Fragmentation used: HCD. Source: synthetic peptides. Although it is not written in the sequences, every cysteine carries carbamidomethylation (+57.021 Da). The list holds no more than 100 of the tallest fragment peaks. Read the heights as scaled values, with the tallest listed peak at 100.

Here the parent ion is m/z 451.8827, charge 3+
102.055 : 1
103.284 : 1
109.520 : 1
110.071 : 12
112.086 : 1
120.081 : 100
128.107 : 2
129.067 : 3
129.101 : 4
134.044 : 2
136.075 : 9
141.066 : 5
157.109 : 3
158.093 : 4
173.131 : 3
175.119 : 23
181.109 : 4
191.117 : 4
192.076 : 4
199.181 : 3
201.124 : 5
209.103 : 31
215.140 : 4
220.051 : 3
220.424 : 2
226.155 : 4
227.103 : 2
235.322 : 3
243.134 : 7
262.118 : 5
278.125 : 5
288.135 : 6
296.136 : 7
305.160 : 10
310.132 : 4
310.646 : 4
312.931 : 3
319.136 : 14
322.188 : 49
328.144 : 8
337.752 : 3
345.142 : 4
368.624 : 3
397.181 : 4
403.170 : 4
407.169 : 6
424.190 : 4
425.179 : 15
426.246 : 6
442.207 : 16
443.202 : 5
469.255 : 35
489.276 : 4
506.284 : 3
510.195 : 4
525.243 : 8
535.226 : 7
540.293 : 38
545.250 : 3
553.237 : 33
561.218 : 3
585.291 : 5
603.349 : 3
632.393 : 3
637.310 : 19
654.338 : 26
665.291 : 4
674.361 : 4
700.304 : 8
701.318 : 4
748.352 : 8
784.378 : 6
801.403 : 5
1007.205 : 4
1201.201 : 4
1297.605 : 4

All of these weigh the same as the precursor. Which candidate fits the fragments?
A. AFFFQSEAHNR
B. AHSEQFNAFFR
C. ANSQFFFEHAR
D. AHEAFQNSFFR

B. Counting the matched b and y ions gives 1 for A, 12 for B, 1 for C and 5 for D.

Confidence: 99%
Explained peaks: 175.119 -> y1, 322.188 -> y2, 469.255 -> y3, 540.293 -> y4, 654.338 -> y5, 801.403 -> y6, 209.103 -> b2, 296.136 -> b3, 425.179 -> b4, 553.237 -> b5, 700.304 -> b6, 443.202 -> b8^2, 157.109 -> y1-H2O, 158.093 -> y1-NH3, 305.160 -> y2-NH3, 637.310 -> y5-NH3, 784.378 -> y6-NH3, 278.125 -> b3-H2O, 407.169 -> b4-H2O, 535.226 -> b5-H2O, 181.109 -> a2, 397.181 -> a4, 525.243 -> a5, 262.118 -> internal FN, 345.142 -> internal SEQ, 102.055 -> Imm-E, 110.071 -> Imm-H, 112.086 -> Imm-R-NH3, 120.081 -> Imm-F